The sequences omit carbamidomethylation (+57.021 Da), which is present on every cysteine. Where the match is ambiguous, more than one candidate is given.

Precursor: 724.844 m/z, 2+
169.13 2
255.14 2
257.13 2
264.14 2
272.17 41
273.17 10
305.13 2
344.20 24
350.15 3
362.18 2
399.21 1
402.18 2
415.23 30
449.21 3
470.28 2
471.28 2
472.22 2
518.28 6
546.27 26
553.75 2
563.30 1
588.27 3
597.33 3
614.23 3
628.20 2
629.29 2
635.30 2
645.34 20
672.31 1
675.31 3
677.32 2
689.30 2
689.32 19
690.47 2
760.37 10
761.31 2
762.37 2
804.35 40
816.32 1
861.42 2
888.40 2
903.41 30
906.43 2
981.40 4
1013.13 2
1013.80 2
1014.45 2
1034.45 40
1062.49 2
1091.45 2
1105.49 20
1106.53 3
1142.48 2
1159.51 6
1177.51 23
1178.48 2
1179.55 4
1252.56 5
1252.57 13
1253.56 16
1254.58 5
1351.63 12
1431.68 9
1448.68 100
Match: TNKEDTIGYHDR
Assignment confidence: fairly high
Next best: none close
PTMs: none; Formula: C60H93N19O23; Calculated monoisotopic mass: 1447.6692 Da; Matched intensity: 28%; Bonds covered: 3 of 11; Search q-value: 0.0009; Protein: Lipoprotein (SAMN05444388_101856, A0A1M5HGW1); Precursor neutral mass: 1447.673 Da; Order not fixed by the main ion series: T1-K3, E4-D5, I7-R12
Interpreted peaks:
ion	m/z
y6	760.37
y7	861.42
y9	1105.49
b3	344.20
b5	588.27
b6	689.30
y5-H2O	629.29
prec	1448.68

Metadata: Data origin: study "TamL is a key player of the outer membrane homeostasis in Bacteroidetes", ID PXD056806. The analysed material came from Flavobacterium johnsoniae. Protease used: trypsin. Which instrument? timsTOF Pro.